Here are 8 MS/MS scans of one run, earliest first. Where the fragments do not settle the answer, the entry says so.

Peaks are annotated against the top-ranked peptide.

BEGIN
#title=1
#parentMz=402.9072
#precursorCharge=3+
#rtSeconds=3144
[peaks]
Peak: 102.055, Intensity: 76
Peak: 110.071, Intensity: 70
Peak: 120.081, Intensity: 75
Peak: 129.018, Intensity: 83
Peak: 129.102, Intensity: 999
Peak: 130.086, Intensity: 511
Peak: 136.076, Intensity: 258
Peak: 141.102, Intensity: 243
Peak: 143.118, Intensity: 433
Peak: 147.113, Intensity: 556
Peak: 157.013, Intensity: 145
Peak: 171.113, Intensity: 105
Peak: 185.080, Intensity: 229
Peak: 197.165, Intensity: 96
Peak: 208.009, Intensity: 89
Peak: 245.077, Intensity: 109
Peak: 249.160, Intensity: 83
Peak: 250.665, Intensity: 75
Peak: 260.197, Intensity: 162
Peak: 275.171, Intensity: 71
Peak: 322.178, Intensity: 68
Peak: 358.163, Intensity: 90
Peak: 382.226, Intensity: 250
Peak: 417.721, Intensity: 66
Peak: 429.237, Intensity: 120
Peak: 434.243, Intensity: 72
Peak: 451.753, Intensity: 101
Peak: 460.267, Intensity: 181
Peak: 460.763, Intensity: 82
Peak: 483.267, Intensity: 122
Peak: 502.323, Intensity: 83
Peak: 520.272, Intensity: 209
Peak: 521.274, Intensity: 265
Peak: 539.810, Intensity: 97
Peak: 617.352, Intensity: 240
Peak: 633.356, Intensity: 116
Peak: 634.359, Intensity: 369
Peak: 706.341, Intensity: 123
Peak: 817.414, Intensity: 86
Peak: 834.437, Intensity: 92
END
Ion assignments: 102.055 = E immonium, 129.102 = y1-H2O, 130.086 = y1-NH3, 136.076 = Y immonium, 147.113 = y1, 260.197 = y2, 358.163 = int(DEI), 417.721 = b6²⁺, 483.267 = y7²⁺, 502.323 = y4, 539.810 = y8²⁺, 617.352 = y5, 817.414 = b6-NH3, 834.437 = b6
Candidate sequences:
  KLYK(cam)DEIIK 75%

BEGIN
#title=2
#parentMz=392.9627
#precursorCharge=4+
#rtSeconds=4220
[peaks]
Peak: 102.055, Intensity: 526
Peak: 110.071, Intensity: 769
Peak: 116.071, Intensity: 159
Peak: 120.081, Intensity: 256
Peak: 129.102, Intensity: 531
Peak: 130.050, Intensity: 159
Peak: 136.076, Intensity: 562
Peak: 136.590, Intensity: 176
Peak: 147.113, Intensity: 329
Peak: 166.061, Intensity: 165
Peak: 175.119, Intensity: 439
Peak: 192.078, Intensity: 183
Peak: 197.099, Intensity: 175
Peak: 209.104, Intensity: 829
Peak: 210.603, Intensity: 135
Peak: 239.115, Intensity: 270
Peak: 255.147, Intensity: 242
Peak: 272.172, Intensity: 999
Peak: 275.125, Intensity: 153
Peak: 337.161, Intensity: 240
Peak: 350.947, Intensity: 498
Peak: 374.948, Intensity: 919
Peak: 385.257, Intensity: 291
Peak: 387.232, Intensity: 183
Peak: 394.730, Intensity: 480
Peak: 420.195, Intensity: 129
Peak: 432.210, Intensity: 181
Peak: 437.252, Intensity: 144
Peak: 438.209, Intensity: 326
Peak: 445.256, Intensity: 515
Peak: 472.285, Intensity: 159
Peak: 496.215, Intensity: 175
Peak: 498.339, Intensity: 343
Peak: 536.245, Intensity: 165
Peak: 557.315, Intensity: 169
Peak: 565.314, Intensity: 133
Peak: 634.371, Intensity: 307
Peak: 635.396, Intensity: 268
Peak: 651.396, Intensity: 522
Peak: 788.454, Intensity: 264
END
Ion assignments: 102.055 = E immonium, 110.071 = H immonium, 136.590 = y2²⁺, 175.119 = y1, 209.104 = b2, 210.603 = b4-H2O²⁺, 239.115 = int(TH), 255.147 = y2-NH3, 272.172 = y2, 275.125 = b5-H2O²⁺, 337.161 = b3, 385.257 = y3, 394.730 = y6²⁺, 420.195 = b4-H2O, 438.209 = b4, 445.256 = y7²⁺, 496.215 = int(HQTE), 498.339 = y4, 536.245 = b9²⁺, 557.315 = y9-H2O²⁺, 634.371 = y5-NH3, 651.396 = y5, 788.454 = y6
Candidate sequences:
  AHQTELTHH(ox)LLPR 50%
  AHQTELTH(ox)HLLPR 25%

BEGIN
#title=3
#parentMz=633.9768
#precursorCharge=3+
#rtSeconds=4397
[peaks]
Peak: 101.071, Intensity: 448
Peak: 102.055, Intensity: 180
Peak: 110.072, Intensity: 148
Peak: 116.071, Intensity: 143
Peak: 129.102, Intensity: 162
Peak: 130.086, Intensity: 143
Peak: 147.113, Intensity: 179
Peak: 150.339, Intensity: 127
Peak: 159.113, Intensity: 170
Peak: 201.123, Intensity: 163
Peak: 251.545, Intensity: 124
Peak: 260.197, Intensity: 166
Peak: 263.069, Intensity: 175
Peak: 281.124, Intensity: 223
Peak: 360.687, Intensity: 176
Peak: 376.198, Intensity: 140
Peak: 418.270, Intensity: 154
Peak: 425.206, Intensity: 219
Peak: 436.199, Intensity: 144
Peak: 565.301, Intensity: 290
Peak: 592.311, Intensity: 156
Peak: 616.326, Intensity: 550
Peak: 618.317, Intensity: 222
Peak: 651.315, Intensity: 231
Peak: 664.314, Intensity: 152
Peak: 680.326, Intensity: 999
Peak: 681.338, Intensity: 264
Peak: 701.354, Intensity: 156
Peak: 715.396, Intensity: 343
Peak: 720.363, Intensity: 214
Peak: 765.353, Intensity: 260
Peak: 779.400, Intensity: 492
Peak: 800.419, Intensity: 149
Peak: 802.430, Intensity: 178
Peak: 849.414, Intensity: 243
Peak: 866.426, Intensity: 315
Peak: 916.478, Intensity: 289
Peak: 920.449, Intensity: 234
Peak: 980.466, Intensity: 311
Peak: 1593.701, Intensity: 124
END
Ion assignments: 101.071 = Q immonium, 102.055 = E immonium, 110.072 = H immonium, 129.102 = y1-H2O, 130.086 = y1-NH3, 147.113 = y1, 201.123 = y4-NH3²⁺, 260.197 = y2, 263.069 = int(DM(ox)), 281.124 = int(HE(me)), 360.687 = b6²⁺, 418.270 = y4, 425.206 = b7²⁺, 565.301 = y5, 592.311 = b5, 616.326 = y6-CH4SO, 680.326 = y6, 715.396 = y7-CH4SO, 720.363 = b6, 779.400 = y7, 802.430 = y8-CH4SO, 849.414 = b7, 866.426 = y8, 916.478 = y9-CH4SO, 920.449 = b8, 980.466 = y9
Candidate sequences:
  TPHE(me)IQEANSVDM(ox)SALK 85%
Residues whose order the peaks leave open: T1-I5, S14-A15

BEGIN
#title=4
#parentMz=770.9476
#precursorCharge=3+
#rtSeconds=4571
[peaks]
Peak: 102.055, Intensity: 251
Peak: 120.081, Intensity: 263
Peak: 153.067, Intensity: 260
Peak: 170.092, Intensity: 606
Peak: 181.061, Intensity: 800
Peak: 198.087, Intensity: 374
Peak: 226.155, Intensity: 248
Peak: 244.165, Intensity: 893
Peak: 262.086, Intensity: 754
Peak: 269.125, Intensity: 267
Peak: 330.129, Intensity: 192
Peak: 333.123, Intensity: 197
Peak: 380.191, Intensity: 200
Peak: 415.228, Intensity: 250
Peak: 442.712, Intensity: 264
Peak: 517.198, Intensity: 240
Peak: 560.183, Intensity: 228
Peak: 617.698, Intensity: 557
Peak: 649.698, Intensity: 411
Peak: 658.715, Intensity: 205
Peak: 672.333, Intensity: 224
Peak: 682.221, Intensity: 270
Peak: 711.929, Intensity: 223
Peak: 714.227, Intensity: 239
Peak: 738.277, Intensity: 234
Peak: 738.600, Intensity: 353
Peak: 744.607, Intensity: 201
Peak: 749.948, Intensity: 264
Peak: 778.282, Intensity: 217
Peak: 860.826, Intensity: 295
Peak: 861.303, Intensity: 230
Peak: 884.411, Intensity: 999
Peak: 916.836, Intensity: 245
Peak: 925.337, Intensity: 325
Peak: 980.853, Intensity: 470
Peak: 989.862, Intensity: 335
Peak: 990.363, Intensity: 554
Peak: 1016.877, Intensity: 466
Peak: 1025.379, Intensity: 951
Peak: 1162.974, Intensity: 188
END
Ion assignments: 102.055 = E immonium, 120.081 = F immonium, 198.087 = b2-CH4SO, 226.155 = y2-H2O, 244.165 = y2, 262.086 = b2, 269.125 = b3-CH4SO, 330.129 = int(AEE), 333.123 = b3, 415.228 = y4, 442.712 = y8²⁺, 672.333 = y6, 738.277 = b6, 778.282 = y13-H2O²⁺, 860.826 = y14²⁺, 884.411 = y8, 925.337 = y15²⁺, 980.853 = y16-H2O²⁺, 989.862 = y16²⁺, 990.363 = y16²⁺ isotope, 1025.379 = y17²⁺
Candidate sequences:
  NM(ox)AEEFEYDDEPDEQGNPK plus a calcium ion in place of two protons (+37.947 Da), site not determined 90%

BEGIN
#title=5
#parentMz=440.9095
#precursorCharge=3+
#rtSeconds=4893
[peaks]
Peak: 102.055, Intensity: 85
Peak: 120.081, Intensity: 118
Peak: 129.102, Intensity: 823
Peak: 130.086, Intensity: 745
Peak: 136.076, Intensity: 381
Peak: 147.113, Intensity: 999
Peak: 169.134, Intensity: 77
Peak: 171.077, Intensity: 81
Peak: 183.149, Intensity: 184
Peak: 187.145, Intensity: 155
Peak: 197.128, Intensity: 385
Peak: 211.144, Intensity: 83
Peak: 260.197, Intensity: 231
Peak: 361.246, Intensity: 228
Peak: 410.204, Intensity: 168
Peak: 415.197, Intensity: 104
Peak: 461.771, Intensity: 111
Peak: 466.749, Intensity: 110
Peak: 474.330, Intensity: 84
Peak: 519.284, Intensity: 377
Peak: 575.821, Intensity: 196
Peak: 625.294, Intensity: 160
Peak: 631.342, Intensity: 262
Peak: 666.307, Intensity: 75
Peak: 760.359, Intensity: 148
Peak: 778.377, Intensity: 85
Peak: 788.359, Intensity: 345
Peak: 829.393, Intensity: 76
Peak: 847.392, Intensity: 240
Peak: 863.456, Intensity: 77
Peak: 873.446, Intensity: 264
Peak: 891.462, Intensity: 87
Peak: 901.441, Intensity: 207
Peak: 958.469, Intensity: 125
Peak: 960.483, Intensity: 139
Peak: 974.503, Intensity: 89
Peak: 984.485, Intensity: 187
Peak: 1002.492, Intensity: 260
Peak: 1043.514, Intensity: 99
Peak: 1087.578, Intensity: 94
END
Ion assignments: 102.055 = E immonium, 129.102 = y1-H2O, 130.086 = y1-NH3, 136.076 = Y immonium, 147.113 = y1, 169.134 = int(T(-h2o)L-CO), 171.077 = b2, 197.128 = int(T(-h2o)L), 260.197 = y2, 361.246 = y3, 415.197 = b7-H2O²⁺, 461.771 = y7²⁺, 474.330 = y4, 519.284 = y8²⁺, 575.821 = y9²⁺, 829.393 = b7-H2O, 847.392 = b7, 960.483 = b8, 1043.514 = b9-H2O
Candidate sequences:
  ST(-h2o)LDREYITLK 45%
  S(-h2o)TLDREYITLK 45%

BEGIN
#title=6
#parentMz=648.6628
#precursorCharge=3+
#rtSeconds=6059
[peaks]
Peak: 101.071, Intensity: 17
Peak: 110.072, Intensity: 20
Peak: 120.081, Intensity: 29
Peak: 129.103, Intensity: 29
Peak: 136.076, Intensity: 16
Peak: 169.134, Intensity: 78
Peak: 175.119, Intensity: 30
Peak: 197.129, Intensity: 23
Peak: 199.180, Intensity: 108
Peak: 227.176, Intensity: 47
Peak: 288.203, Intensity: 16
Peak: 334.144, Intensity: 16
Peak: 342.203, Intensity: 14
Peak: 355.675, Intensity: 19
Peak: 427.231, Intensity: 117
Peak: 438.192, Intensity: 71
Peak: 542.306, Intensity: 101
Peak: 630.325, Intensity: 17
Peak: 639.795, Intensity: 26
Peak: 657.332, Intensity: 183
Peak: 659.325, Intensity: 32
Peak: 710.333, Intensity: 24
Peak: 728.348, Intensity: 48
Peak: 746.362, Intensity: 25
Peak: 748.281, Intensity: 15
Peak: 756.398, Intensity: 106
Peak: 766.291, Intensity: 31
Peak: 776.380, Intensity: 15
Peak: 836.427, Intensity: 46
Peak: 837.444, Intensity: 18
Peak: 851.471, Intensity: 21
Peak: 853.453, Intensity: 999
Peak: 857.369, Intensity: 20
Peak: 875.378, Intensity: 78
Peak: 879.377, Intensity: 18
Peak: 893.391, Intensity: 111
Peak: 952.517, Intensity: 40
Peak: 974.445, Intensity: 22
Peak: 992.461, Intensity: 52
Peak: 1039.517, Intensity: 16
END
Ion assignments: 110.072 = H immonium, 169.134 = int(VP-CO), 175.119 = y1, 197.129 = int(VP), 199.180 = a2, 227.176 = b2, 288.203 = y2, 334.144 = int(SM(ox)V), 342.203 = b3, 427.231 = y7²⁺, 542.306 = y4, 657.332 = y5, 659.325 = b6, 728.348 = b7-H2O, 746.362 = b7, 756.398 = y6, 836.427 = y7-NH3, 853.453 = y7, 875.378 = b8-H2O, 893.391 = b8, 952.517 = y8, 974.445 = b9-H2O, 992.461 = b9
Candidate sequences:
  LLDTDTSM(ox)VVPVDTH(ox)IR 75%

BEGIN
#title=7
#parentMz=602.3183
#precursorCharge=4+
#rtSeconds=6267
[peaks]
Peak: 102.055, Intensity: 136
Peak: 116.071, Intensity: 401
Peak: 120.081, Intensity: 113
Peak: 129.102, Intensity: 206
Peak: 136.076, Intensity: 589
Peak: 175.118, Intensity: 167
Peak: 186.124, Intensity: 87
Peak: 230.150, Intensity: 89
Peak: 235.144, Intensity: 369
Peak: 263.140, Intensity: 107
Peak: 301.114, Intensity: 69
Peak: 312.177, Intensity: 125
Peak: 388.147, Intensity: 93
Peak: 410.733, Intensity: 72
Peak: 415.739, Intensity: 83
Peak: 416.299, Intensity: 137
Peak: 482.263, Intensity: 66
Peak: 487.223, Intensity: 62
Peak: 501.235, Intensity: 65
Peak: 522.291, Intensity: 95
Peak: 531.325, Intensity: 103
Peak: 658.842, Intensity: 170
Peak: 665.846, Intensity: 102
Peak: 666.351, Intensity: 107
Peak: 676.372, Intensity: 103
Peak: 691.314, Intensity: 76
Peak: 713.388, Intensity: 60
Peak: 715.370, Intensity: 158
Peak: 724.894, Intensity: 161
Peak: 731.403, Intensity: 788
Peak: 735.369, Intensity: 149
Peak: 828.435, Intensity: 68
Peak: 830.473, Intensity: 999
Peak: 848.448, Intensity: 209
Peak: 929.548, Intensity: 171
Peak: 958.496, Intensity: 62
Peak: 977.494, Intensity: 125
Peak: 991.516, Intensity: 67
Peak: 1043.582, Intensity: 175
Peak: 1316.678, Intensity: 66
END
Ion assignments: 102.055 = E immonium, 136.076 = Y immonium, 175.118 = y1, 230.150 = int(TK), 235.144 = a2, 263.140 = b2, 301.114 = int(GEN), 388.147 = int(SGEN), 415.739 = y7²⁺, 416.299 = y3, 522.291 = y9²⁺, 531.325 = y4, 658.842 = y12²⁺, 713.388 = y6-H2O, 715.370 = y19³⁺, 731.403 = y6, 735.369 = b6, 830.473 = y7, 848.448 = b7, 929.548 = y8, 991.516 = b8, 1043.582 = y9, 1316.678 = y12
Candidate sequences:
  VYTKENLE(me)VSGENVVEADLKR 75%
  VYTKENLEVSGE(me)NVVEADLKR 10%

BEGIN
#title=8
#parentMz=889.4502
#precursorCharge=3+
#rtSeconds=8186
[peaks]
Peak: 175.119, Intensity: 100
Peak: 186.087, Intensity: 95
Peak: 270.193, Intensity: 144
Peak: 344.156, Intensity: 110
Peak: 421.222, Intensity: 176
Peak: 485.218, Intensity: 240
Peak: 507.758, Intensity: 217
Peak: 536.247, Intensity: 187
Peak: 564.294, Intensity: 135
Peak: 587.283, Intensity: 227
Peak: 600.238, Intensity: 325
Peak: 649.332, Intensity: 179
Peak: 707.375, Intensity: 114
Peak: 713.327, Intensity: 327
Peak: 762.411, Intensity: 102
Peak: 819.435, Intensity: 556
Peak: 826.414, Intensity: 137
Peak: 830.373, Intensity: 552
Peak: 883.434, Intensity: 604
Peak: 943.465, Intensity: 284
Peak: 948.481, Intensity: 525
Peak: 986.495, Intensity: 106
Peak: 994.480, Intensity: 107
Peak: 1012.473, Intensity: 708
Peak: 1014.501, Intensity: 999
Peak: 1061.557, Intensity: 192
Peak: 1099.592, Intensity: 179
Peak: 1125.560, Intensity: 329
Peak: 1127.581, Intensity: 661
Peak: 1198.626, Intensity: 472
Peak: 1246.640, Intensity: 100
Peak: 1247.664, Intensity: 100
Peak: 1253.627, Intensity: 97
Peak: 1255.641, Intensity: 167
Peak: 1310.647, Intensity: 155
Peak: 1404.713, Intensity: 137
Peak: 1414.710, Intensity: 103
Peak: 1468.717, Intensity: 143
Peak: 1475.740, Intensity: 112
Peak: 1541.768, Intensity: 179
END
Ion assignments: 175.119 = y1, 186.087 = int(GQ), 270.193 = b2, 344.156 = int(GTGQ), 421.222 = y3-CH4SO, 485.218 = y3, 507.758 = b8²⁺, 536.247 = y4-CH4SO, 564.294 = b9²⁺, 587.283 = b4, 600.238 = y4, 649.332 = y5-CH4SO, 713.327 = y5, 762.411 = y6-CH4SO, 819.435 = y7-CH4SO, 826.414 = y6, 830.373 = b6, 883.434 = y7, 943.465 = b7, 948.481 = y8-CH4SO, 994.480 = y8-H2O, 1012.473 = y8, 1014.501 = b8, 1061.557 = y9-CH4SO, 1099.592 = a9, 1125.560 = y9, 1127.581 = b9, 1198.626 = b10, 1246.640 = y11-CH4SO, 1253.627 = y10, 1255.641 = b11, 1310.647 = y11, 1404.713 = y13-CH4SO, 1468.717 = y13, 1475.740 = y14-CH4SO, 1541.768 = b14
Candidate sequences:
  RLW(ox)DQDIAIAGTGQIEGLLDYM(ox)R 70%

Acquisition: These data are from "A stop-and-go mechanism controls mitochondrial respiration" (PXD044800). The material is from Saccharomyces cerevisiae. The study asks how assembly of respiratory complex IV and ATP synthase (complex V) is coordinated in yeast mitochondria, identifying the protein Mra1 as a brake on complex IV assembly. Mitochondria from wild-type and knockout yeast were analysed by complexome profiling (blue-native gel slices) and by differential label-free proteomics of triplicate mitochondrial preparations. Peptides were produced with trypsin as the protease. Data were collected on Orbitrap Exploris 480.